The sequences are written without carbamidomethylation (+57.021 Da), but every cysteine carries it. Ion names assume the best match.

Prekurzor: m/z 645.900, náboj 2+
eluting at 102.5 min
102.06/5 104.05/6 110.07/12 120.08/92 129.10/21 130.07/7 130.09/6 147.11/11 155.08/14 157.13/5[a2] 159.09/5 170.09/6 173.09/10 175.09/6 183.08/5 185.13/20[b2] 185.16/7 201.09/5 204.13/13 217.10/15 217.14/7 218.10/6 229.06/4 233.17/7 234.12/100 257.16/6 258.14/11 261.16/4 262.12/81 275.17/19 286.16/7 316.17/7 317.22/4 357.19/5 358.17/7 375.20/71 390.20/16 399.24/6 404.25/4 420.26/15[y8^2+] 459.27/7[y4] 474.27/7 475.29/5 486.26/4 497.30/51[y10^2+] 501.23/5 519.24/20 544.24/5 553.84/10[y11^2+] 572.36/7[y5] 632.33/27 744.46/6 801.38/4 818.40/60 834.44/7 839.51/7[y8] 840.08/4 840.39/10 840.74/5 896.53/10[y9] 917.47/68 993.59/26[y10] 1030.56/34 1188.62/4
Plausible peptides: {"LALPGPGLLGLNR": "99%"}
PTMs: none | Molecular formula: C59H103N17O15 | Intensity explained: 15% | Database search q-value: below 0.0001
Another precursor seems to contribute: NFIVWLEDQK [z=2] - 147.11: y1; 262.12: b2; 275.17: y2; 375.20: b3; 390.20: y3; 474.27: b4; 519.24: y4; 632.33: y5; 818.40: y6; 917.47: y7; 1030.56: y8

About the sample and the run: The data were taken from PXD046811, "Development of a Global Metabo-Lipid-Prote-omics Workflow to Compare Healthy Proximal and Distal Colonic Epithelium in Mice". Organism of origin: Mus musculus. Sample details: genotype: wild type; health: healthy. The protein sample was treated with trypsin for digestion. The measurements used Q Exactive HF-X as the mass spectrometer and HCD for fragmentation.